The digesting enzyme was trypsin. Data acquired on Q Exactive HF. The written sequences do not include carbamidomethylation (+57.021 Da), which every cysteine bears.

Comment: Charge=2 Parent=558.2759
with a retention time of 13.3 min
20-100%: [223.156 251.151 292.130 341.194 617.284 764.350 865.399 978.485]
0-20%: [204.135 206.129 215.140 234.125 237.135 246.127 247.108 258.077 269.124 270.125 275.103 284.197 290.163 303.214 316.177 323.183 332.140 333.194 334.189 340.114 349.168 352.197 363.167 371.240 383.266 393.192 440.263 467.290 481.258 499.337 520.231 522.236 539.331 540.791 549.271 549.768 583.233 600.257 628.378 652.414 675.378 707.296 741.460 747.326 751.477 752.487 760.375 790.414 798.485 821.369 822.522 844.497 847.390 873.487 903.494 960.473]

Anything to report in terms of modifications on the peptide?
Yes, report methylation on R9.

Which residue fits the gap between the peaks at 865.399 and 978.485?
For a gap of 113.086, the match is leucine or isoleucine (L/I), with residue mass 113.084.

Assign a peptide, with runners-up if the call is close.
HLTFPGNCR(me), probability 0.90

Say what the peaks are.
[(865.399, "y7"), (223.156, "a2"), (251.151, "b2"), (617.284, "y5"), (978.485, "y8"), (764.350, "y6"), (600.257, "y5-NH3"), (847.390, "y7-H2O"), (352.197, "b3"), (269.124, "int. PGN"), (747.326, "y6-NH3"), (215.140, "int. LT"), (549.768, "parent-NH3++"), (960.473, "y8-H2O"), (520.231, "y4"), (549.271, "parent-H2O++"), (332.140, "y2-NH3"), (349.168, "y2"), (481.258, "b4-H2O"), (334.189, "b3-H2O")]